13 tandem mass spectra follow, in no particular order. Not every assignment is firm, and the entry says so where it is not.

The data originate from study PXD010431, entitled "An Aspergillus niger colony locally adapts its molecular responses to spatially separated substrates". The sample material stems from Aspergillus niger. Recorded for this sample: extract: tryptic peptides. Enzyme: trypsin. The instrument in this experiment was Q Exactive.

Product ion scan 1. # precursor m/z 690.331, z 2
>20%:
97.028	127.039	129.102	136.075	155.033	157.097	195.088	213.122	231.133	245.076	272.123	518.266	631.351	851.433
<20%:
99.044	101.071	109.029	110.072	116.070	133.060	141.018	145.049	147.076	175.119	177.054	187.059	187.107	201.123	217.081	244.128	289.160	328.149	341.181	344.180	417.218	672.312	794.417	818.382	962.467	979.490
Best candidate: GVDEQGYLTQGGR, probability 99%
Mods: none
Matched peaks:
ion	m/z
imm(Q)	101.071
a2	129.102
imm(Y)	136.075
b2	157.097
y1	175.119
int(DE-CO)	217.081
a3	244.128
int(DE)	245.076
b3	272.123
y3	289.160
y4	417.218
y5	518.266
y6	631.351
y7	794.417
y8	851.433
y9-NH3	962.467
y9	979.490

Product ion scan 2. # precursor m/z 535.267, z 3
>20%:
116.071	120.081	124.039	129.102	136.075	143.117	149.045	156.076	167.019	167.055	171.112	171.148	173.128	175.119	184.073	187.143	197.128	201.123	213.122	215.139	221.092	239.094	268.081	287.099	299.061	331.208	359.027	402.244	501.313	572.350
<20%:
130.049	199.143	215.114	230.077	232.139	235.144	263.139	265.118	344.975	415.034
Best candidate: TLNDGLSDSEAVAVGR, probability 90%
Mods: none
Matched peaks:
ion	m/z
y1	175.119
a2	187.143
b2-H2O	197.128
y2-NH3	215.114
b2	215.139
y2	232.139
int(NDG)	287.099
y3	331.208
y4	402.244
y5	501.313
y6	572.350

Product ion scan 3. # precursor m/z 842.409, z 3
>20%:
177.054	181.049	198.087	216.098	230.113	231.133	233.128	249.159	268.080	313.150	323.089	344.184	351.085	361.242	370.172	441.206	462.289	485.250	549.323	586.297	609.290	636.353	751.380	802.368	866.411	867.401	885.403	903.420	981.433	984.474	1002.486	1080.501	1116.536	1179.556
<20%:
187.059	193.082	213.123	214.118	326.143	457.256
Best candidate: YIAHTDTTVNTQVVDDDSSTTLK via the M+1 peak, probability 98%
Mods: none
Matched peaks:
ion	m/z
int(NT-H2O)	198.087
int(VN)	214.118
int(NT)	216.098
int(TQ)	230.113
a2	249.159
y3	361.242
a4	457.256
y4	462.289
b4	485.250
y5	549.323
b5	586.297
b11++	609.290
y6	636.353
y7	751.380
b7	802.368
y8	866.411
b8-H2O	885.403
b8	903.420
y9	981.433
b9-H2O	984.474
b9	1002.486
y10	1080.501
b10	1116.536
y11	1179.556

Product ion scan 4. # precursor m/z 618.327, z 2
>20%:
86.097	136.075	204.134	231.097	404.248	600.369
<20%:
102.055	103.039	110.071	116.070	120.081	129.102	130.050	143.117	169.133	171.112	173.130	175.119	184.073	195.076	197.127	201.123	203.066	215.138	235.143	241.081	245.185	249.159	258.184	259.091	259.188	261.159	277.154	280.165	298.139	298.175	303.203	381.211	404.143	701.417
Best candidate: EEYLTPVTVGK, probability 99%
Mods: none
Matched peaks:
ion	m/z
imm(L/I)	86.097
a1	102.055
y1-H2O	129.102
imm(Y)	136.075
int(PV-CO)	169.133
int(VT-CO)	173.130
int(PV)	197.127
int(VT)	201.123
y2	204.134
int(LT)	215.138
a2	231.097
b2-H2O	241.081
int(YL-CO)	249.159
b2	259.091
int(YL)	277.154
int(TPV-H2O)	280.165
int(TPV)	298.175
y3	303.203
b3-H2O	404.143
y4	404.248
y6	600.369
y7	701.417

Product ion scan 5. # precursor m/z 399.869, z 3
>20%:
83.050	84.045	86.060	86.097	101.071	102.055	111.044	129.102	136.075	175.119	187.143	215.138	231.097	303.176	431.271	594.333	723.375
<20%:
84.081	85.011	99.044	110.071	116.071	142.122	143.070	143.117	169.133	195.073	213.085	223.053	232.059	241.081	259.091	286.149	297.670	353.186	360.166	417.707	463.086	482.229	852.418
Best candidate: TLEEEYKQR via the M+2 peak, probability 99%
Mods: none
Matched peaks:
ion	m/z
imm(E-H2O)	84.045
imm(K-NH3)	84.081
imm(L/I)	86.097
imm(Q)	101.071
imm(E)	102.055
imm(Y)	136.075
y1	175.119
a2	187.143
b2	215.138
int(EE-CO)	231.097
int(EE-H2O)	241.081
int(EE)	259.091
y2-NH3	286.149
y4++	297.670
y2	303.176
y5-H2O++	353.186
y6-H2O++	417.707
y3	431.271
y7-H2O++	482.229
y4	594.333
y5	723.375
y6	852.418

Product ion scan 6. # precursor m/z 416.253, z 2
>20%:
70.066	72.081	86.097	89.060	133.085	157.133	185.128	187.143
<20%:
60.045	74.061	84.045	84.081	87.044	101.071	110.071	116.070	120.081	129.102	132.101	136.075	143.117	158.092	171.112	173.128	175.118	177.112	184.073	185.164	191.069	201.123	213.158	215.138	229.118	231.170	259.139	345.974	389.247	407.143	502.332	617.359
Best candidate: TLDILTR, probability 75%
Matched peaks:
ion	m/z
a1	74.061
imm(L/I)	86.097
y1-NH3	158.092
y1	175.118
a2	187.143
b2	215.138
y2-NH3	259.139
y3	389.247
y4	502.332
y5	617.359

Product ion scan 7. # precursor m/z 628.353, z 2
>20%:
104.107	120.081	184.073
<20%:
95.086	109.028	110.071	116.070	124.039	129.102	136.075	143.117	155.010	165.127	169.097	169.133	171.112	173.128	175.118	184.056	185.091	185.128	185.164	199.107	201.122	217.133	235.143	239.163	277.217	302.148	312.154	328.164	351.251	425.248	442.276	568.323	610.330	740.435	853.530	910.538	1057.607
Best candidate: TPFGLGQLPAVR, probability 90%
Mods: none
Matched peaks:
ion	m/z
imm(F)	120.081
a2	171.112
y1	175.118
b2	199.107
int(PFG)	302.148
b3-H2O	328.164
y4-NH3	425.248
y4	442.276
y7	740.435
y8	853.530
y9	910.538
y10	1057.607

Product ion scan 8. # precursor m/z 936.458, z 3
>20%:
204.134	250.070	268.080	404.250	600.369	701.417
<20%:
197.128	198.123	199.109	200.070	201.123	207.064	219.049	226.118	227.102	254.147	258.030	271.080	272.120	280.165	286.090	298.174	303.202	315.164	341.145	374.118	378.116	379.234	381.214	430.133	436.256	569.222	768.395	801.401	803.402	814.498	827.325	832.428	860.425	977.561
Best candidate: EAASKGSAVTTPQNN(+0.98)DEEYLTPVTVGK, probability 30%; EAASKGSAVTTPQN(+0.98)NDEEYLTPVTVGK, probability 25%; EAASKGSAVTTPQNNDEEYLTPVTVGK via the M+1 peak, probability 25%; EAASKGSAVTTPQ(+0.98)NNDEEYLTPVTVGK, probability 5%
Deamidation and a 13C precursor both add about 1 Da.
Matched peaks (first sequence):
ion	m/z
y2	204.134
b3	272.120
int(TPV-H2O)	280.165
int(TPV)	298.174
y3	303.202
int(GSAV)	315.164
b4-H2O	341.145
int(DEE)	374.118
y4	404.250
y6	600.369
y7	701.417
b9	801.401
y8	814.498
y9	977.561

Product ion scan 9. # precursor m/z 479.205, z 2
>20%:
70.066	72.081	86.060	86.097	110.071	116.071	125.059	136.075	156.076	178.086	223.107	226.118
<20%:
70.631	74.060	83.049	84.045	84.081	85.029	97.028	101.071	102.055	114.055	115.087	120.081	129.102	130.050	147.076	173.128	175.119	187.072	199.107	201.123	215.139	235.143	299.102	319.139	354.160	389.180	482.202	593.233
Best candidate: YSPQYYH, probability 95%
Mods: none
Matched peaks:
ion	m/z
imm(P)	70.066
imm(Q-NH3)	84.045
imm(Q)	101.071
imm(H)	110.071
imm(Y)	136.075
y1	156.076
a2	223.107
int(PQ)	226.118
y2	319.139
y5++	354.160
int(PQY)	389.180
y3	482.202
y4-NH3	593.233

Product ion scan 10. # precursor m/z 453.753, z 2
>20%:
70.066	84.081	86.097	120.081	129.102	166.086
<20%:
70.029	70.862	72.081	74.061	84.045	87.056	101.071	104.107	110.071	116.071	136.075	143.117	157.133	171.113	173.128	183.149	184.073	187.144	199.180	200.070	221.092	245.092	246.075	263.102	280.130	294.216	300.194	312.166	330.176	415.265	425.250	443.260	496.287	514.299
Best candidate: ALKGGSINF, probability 55%
Matched peaks:
ion	m/z
imm(K-NH3)	84.081
imm(L/I)	86.097
imm(N)	87.056
imm(F)	120.081
a2	157.133
y1	166.086
y2-NH3	263.102
y2	280.130
int(KGGS)	330.176
b6-H2O	496.287
b6	514.299

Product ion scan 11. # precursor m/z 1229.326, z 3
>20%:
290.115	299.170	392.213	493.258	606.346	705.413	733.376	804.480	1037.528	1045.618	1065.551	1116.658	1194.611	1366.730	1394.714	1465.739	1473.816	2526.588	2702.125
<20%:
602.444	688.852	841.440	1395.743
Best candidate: NLAPRPTDTVESIAM(+15.99)AAVSASLELNAGAIVVLTTSGK via the M+2 peak, probability 75%; NLAPRPTDTVESIAM(+15.99)AAVSASLELN(+0.98)AGAIVVLTTSGK via the M+1 peak, probability 15%
Deamidation and a 13C precursor both add about 1 Da.
Matched peaks (first sequence):
ion	m/z
int(AM(+15.99)A)	290.115
b3	299.170
y4	392.213
y5	493.258
y6	606.346
b13-H2O++	688.852
y7	705.413
b14++	733.376
y8	804.480
y11	1045.618
b10	1065.551
y12	1116.658
b11	1194.611
a13	1366.730
b13	1394.714
b14	1465.739

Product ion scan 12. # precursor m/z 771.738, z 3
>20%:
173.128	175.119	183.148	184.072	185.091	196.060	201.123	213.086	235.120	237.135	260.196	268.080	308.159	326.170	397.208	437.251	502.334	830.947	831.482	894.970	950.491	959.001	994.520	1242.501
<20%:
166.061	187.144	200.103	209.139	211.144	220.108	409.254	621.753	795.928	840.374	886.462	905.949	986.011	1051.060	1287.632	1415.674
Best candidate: DPLAQQATLASRDDTLDILTR, probability 90%
Mods: none
Matched peaks:
ion	m/z
y1	175.119
int(PL-CO)	183.148
a2	185.091
int(AQ)	200.103
int(PL)	211.144
b2	213.086
b3-H2O	308.159
b3	326.170
b4	397.208
y4	502.334
y15++	830.947
y7	831.482
y16-NH3++	886.462
y16++	894.970
y17-NH3++	950.491
y17++	959.001
y18-NH3++	986.011
y18++	994.520
y19++	1051.060

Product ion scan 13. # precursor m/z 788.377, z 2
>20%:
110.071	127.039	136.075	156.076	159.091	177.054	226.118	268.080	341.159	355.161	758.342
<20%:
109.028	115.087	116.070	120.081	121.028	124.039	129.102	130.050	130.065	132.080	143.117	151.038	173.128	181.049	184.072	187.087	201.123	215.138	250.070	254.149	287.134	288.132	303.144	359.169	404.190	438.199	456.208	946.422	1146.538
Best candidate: ATWATVSTPQETFH, probability 99%
Mods: none
Matched peaks:
ion	m/z
imm(H)	110.071
imm(F)	120.081
y1	156.076
imm(W)	159.091
int(TV-CO)	173.128
int(TV)	201.123
int(PQ)	226.118
int(TW)	288.132
y2	303.144
b3-H2O	341.159
int(PQE)	355.161
b3	359.169
y3	404.190
int(TPQE)	456.208
y6	758.342
y8	946.422
y10	1146.538